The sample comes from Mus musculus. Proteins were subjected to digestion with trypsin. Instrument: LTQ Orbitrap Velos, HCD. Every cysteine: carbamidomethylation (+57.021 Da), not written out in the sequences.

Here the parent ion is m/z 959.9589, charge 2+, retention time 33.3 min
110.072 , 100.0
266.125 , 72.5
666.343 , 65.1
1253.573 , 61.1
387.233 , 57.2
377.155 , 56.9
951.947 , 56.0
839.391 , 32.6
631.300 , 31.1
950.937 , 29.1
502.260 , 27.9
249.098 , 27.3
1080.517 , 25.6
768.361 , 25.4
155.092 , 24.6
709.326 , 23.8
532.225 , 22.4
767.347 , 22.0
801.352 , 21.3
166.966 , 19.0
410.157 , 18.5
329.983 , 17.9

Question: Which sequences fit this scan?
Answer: HQEHK[Label:13C(6)]GEIDAHEDSFK[Label:13C(6)]
Estimated confidence: confident, 99%

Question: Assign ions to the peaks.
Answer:
mz,ion
110.07,Imm-H
266.13,b2
666.34,b5
1253.57,y11
387.23,y3
377.16,b3-H2O
839.39,y7
631.30,y5
502.26,y4
249.10,b2-NH3
1080.52,b9
768.36,y6
709.33,b12²⁺
532.23,b4
801.35,b14-H2O²⁺

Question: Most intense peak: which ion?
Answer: Identity of m/z 110.072: Imm-H - the immonium ion of histidine.